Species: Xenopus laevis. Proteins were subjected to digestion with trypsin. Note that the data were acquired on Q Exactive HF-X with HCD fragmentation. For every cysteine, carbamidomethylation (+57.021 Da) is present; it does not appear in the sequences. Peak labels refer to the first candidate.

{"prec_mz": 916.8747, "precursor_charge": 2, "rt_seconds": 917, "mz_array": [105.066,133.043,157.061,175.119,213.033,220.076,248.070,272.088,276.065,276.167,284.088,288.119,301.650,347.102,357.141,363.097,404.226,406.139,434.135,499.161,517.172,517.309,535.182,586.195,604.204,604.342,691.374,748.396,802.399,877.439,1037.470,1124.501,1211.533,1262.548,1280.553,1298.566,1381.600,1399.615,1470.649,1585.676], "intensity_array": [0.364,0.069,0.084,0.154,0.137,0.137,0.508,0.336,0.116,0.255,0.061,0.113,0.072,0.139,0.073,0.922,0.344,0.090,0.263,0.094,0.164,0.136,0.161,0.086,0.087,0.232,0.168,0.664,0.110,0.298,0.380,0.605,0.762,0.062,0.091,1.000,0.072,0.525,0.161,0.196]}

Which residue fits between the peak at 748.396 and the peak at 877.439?
Difference 129.043, in line with glutamate (E) (residue mass 129.043).

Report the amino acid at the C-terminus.
It is arginine (R).

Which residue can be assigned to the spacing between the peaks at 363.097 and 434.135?
The interval measures 71.038 and matches alanine (A), residue mass 71.037.

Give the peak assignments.
175.119 (y1 +R), 276.167 (y2 +T), 404.226 (y3 +Q), 517.309 (y4 +I), 604.342 (y5 +S), 691.374 (y6 +S), 748.396 (y7 +G), 877.439 (y8 +E), 1037.470 (y9 +C), 1124.501 (y10 +S), 1211.533 (y11 +S), 1298.566 (y12 +S), 1399.615 (y13 +T), 1470.649 (y14 +A), 1585.676 (y15 +D), 248.070 (b2 +SC), 363.097 (b3 +D), 434.135 (b4 +A), 535.182 (b5 +T), 1280.553 (y12-18), 1381.600 (y13-18), 517.172 (b5-18), 604.204 (b6-18), 220.076 (a2), 406.139 (a4), 276.065 (CD internal), 288.119 (DAT internal), 347.102 (CDA internal), 133.043 (immonium C(cam))

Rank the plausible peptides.
SCDATSSSCEGSSIQTR
ID confidence: very high
Runners-up: none in contention

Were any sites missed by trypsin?
None present.

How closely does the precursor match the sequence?
m/z calculated: 916.8729. Resulting error: +2.0 ppm.

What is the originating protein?
Thrombospondin-2 (thbs2.L, A0A8J0VAH4), residues 410 to 426 (other genes whose proteins hold it: 2).

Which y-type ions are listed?
y1, y2, y3, y4, y5, y6, y7, y8, y9, y10, y11, y12, y13, y14 and y15.